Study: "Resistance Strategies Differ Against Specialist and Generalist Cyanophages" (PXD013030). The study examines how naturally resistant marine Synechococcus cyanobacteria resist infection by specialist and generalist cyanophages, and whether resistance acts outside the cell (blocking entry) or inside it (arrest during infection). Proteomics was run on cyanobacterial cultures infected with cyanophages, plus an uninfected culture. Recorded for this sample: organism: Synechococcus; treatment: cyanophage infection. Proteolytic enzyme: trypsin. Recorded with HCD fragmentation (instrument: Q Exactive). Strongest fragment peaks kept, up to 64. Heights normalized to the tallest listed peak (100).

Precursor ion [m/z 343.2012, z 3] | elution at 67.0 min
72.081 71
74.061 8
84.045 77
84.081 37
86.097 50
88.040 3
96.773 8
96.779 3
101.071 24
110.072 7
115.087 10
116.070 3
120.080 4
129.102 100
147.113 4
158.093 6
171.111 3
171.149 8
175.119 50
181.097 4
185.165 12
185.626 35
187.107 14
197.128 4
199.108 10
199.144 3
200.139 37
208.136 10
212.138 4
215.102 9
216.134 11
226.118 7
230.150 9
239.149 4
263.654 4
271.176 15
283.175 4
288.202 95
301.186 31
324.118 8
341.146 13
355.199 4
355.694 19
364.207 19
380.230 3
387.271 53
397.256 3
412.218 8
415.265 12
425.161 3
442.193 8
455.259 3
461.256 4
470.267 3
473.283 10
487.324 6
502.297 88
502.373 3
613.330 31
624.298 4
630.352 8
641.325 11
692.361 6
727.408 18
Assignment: AKTPQDVLR
Probability: 99%
Other contenders: none found
Modified residues: none | Formula: C44H78N14O14 | Monoisotopic mass: 1026.5822 Da | Precursor mass error: -0.4 ppm | Backbone bonds with an ion: 7 of 8 | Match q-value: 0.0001 | Precursor neutral mass: 1026.582 Da | Order taken from the database: A1-K2
What each peak is:
- 72.081: V immonium
- 74.061: T immonium
- 84.045: Q-NH3 immonium
- 84.081: K-NH3 immonium
- 86.097: L/I immonium
- 88.040: D immonium
- 101.071: Q immonium
- 158.093: y1-NH3+
- 171.111: internal TP-CO
- 175.119: y1+
- 181.097: internal TP-H2O
- 185.626: y3-NH3++
- 187.107: internal DV-CO
- 199.108: internal TP
- 200.139: b2+
- 212.138: internal KT-H2O
- 215.102: internal DV
- 226.118: internal PQ
- 230.150: internal KT
- 263.654: b5++
- 271.176: y2-NH3+
- 283.175: b3-H2O+
- 288.202: y2+
- 301.186: b3+
- 341.146: internal PQD
- 355.199: y6-H2O++
- 355.694: y6-NH3++
- 364.207: y6++
- 380.230: b4-H2O+
- 387.271: y3+
- 442.193: internal TPQD
- 455.259: internal KTPQ
- 470.267: y8-NH3++
- 502.297: y4+
- 613.330: y5-NH3+
- 624.298: b6-NH3+
- 630.352: y5+
- 641.325: b6+
- 727.408: y6+